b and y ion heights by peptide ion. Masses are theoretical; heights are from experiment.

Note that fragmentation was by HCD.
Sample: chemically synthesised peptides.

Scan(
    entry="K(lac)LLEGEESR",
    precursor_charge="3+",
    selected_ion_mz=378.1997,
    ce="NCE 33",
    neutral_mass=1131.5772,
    peaks=[(175.119,333,"y1+"),(262.151,221,"y2+"),(314.207,702,"b2+"),(391.194,999,"y3+"),(427.292,770,"b3+"),(520.236,128,"y4+"),(556.334,41,"b4+"),(577.258,181,"y5+")]
)

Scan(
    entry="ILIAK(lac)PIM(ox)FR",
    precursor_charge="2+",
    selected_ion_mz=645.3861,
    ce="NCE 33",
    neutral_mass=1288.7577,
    peaks=[(175.119,58,"y1+"),(227.175,677,"b2+"),(322.187,30,"y2+"),(340.183,43,"y5++"),(340.259,125,"b3+"),(411.297,48,"b4+"),(440.241,95,"y6++"),(469.223,29,"y3+"),(475.760,20,"y7++"),(582.307,31,"y4+"),(679.360,999,"y5+"),(879.476,310,"y6+"),(950.513,545,"y7+"),(1063.597,272,"y8+"),(1176.681,28,"y9+")]
)

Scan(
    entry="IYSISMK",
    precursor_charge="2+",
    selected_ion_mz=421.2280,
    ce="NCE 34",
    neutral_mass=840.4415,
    peaks=[(147.113,360,"y1+"),(277.155,32,"b2+"),(278.153,295,"y2+"),(283.154,5,"y5++"),(364.187,247,"b3+"),(364.686,41,"y6++"),(365.185,769,"y3+"),(477.271,39,"b4+"),(478.269,18,"y4+"),(564.303,38,"b5+"),(565.301,999,"y5+"),(728.365,843,"y6+")]
)

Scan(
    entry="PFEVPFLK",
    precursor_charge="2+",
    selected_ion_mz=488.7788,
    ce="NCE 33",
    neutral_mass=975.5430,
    peaks=[(147.113,350,"y1+"),(245.128,574,"b2+"),(260.197,503,"y2+"),(374.171,342,"b3+"),(407.265,204,"y3+"),(473.239,275,"b4+"),(504.318,999,"y4+"),(570.292,73,"b5+"),(603.386,189,"y5+"),(717.361,40,"b6+"),(732.429,228,"y6+"),(879.497,410,"y7+")]
)

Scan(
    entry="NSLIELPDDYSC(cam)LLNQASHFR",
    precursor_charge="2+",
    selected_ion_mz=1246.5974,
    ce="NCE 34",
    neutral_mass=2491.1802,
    peaks=[(175.119,260,"y1+"),(202.082,292,"b2+"),(315.166,999,"b3+"),(322.187,151,"y2+"),(428.250,365,"b4+"),(459.246,102,"y3+"),(546.278,143,"y4+"),(557.293,240,"b5+"),(617.315,93,"y5+"),(745.374,109,"y6+"),(859.417,279,"y7+"),(911.912,176,"y15++"),(972.501,245,"y8+"),(1245.616,115,"y10+"),(1332.648,183,"y11+"),(1495.711,306,"y12+"),(1725.765,100,"y14+"),(1822.818,819,"y15+")]
)

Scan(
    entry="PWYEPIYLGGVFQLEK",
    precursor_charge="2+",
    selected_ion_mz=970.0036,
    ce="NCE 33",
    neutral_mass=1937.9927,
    peaks=[(147.113,61,"y1+"),(276.155,36,"y2+"),(284.139,999,"b2+"),(389.239,56,"y3+"),(447.203,340,"b3+"),(517.298,56,"y4+"),(576.245,206,"b4+"),(664.366,177,"y5+"),(673.298,32,"b5+"),(763.435,26,"y6+"),(786.382,21,"b6+"),(820.456,75,"y7+"),(877.478,248,"y8+"),(921.477,17,"y15++"),(949.445,31,"b7+"),(990.562,126,"y9+"),(1153.625,152,"y10+"),(1176.572,20,"b10+"),(1266.709,39,"y11+"),(1275.641,14,"b11+"),(1363.762,426,"y12+"),(1492.805,59,"y13+"),(1655.868,75,"y14+")]
)

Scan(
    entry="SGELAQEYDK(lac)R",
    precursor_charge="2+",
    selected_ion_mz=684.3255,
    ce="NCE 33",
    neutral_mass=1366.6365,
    peaks=[(145.061,253,"b2+"),(175.119,113,"y1+"),(274.103,782,"b3+"),(375.235,642,"y2+"),(387.187,151,"b4+"),(458.225,103,"b5+"),(490.262,128,"y3+"),(586.283,18,"b6+"),(653.325,321,"y4+"),(782.368,484,"y5+"),(910.427,693,"y6+"),(981.464,999,"y7+"),(1094.548,236,"y8+"),(1223.590,13,"y9+")]
)